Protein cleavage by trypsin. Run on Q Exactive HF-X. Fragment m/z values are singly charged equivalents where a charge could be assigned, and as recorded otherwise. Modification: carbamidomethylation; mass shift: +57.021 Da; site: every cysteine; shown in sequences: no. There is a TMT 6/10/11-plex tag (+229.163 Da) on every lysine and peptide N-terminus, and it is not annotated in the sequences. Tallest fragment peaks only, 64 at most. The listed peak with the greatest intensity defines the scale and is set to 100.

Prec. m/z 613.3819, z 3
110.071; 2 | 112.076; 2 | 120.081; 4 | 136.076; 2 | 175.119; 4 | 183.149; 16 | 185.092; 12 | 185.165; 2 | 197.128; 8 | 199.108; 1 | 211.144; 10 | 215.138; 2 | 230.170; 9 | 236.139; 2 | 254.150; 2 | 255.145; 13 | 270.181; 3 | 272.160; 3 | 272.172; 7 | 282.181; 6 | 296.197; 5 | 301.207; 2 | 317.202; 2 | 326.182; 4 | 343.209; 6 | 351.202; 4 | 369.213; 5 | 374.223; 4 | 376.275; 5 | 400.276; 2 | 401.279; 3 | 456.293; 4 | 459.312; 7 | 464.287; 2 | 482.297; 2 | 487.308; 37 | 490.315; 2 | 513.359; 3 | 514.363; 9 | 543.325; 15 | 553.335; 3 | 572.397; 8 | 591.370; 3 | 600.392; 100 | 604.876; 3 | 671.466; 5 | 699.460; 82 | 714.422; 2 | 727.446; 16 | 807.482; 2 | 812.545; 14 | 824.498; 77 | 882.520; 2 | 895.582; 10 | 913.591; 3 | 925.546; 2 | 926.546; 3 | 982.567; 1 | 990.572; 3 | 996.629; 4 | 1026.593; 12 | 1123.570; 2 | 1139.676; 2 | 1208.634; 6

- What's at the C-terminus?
  Arginine, symbol R.

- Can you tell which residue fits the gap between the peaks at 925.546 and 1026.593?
  The two peaks differ by 101.047; this matches threonine (T), residue mass 101.048.

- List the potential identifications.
  SGLLVLTTPLASLAPR
Assignment confidence: firm

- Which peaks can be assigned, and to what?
  600.392 (b4), 699.460 (b5), 824.498 (y8), 487.308 (b3), 727.446 (y7), 183.149 (PL-CO internal), 543.325 (y5), 812.545 (b6), 255.145 (y2-NH3), 1026.593 (y10), 211.144 (PL internal), 895.582 (b7-H2O), 230.170 (whole tag), 572.397 (a4), 197.128 (LT-H2O internal), 272.172 (y2), 459.312 (a3), 343.209 (y3), 282.181 (PLA internal), 671.466 (a5), 369.213 (PLAS internal), 374.223 (b2), 996.629 (b8-H2O), 456.293 (y4), 175.119 (y1), 326.182 (y3-NH3), 553.335 (PLASLA internal), 913.591 (b7), 272.160 (LAS internal), 925.546 (y9), 1139.676 (y11), 317.202 (b1), 215.138 (LT internal), 254.150 (LAS-H2O internal), 482.297 (PLASL internal), 199.108 (TP internal)

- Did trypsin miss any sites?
  None.